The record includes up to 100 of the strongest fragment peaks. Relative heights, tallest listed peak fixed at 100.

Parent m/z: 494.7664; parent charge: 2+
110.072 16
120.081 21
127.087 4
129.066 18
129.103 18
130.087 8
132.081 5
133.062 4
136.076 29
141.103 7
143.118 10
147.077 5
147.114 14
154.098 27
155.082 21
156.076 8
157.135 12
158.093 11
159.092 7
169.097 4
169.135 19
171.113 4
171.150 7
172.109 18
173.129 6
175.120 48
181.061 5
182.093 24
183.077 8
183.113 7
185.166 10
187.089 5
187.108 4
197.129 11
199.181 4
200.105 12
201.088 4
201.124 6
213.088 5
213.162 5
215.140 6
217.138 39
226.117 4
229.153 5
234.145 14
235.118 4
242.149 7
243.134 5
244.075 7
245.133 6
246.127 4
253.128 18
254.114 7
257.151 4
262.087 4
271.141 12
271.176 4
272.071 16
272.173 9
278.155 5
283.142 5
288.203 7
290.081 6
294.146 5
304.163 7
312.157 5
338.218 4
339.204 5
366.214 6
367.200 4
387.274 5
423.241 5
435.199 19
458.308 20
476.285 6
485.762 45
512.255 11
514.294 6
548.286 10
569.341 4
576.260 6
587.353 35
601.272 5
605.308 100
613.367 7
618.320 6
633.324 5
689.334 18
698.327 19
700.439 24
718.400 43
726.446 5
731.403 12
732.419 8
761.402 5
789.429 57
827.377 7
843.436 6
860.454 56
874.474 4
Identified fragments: 143.118 [internal LG-CO], 158.093 [y1-NH3], 171.113 [internal LG], 172.109 [a2], 175.120 [y1], 182.093 [b2-H2O], 183.077 [b2-NH3], 200.105 [b2], 217.138 [internal LM-CO], 242.149 [internal ALG], 245.133 [internal LM], 253.128 [b3-H2O], 254.114 [b3-NH3], 271.141 [b3], 304.163 [y2], 366.214 [b4-H2O], 367.200 [b4-NH3], 423.241 [b5-H2O], 435.199 [y3], 485.762 [p-H2O^2+], 548.286 [y4], 605.308 [y5], 718.400 [y6], 789.429 [y7], 843.436 [y8-NH3]
Proposed peptide: QAALGLMER - 99%
Modified residues: none; Theoretical neutral mass: 987.5172 Da; Precursor mass error: +1.1 ppm; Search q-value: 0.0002; Organism: Homo sapiens; Measured neutral mass: 987.518 Da; Cleavage: one end was not made by the enzyme; Residues the ladder does not order: Q1-A2

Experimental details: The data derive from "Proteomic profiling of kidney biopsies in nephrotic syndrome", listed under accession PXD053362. Derived from Homo sapiens. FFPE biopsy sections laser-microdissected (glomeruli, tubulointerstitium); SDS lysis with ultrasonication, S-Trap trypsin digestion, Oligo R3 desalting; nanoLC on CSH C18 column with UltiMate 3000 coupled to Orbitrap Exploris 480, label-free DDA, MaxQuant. Sample conditions: material: laser-microdissected kidney biopsy tissue (FFPE); clinical group: idiopathic nephrotic syndrome. Proteins were proteolysed with trypsin. The fragmentation method was HCD, and the measurements were made on Orbitrap Exploris 480.